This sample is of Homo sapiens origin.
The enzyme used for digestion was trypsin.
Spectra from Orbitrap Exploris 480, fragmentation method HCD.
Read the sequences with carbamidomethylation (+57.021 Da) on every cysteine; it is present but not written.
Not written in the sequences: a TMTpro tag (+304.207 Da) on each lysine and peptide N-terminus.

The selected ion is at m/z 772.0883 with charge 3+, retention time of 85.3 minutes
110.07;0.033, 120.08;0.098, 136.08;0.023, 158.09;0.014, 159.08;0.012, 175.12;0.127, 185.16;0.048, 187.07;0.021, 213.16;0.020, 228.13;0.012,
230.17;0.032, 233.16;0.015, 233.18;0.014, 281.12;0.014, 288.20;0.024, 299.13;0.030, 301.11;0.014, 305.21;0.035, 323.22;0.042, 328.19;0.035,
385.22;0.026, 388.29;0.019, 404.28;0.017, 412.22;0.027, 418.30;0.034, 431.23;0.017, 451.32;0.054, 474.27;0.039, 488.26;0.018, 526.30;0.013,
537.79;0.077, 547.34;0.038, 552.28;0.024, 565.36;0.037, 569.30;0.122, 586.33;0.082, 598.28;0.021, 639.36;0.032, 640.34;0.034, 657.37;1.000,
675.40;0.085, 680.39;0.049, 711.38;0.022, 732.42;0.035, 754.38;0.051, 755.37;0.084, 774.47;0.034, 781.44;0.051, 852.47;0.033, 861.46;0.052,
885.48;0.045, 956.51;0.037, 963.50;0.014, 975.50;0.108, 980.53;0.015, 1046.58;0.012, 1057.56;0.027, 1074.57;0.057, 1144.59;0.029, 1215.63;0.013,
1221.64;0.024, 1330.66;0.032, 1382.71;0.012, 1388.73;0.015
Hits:
1) LEQGENVFLQATDKN | 99%
Molecular formula: C89[13C]14H166N22[15N]4O33; Theoretical neutral mass: 2313.2462 Da; Mass error: -1.3 ppm; Intensity explained: 24%; Backbone bonds with an ion: 13 of 14; Protein: Complement C1q subcomponent subunit B (C1QB, P02746); Protein positions: 216-230; Taxon: Homo sapiens; Measured neutral mass: 2313.243 Da; Order taken from the database: K14-N15
Ion assignments:
565.36	y(2) +KN
680.39	y(3) +D
781.44	y(4) +T
852.47	y(5) +A
980.53	y(6) +Q
418.30	b(1) +L
547.34	b(2) +E
675.40	b(3) +Q
732.42	b(4) +G
861.46	b(5) +E
975.50	b(6) +N
1074.57	b(7) +V
1221.64	b(8) +F
963.50	y(6)-NH3
1046.58	a(7)
301.11	internal GEN
120.08	F immonium
305.21	tag ion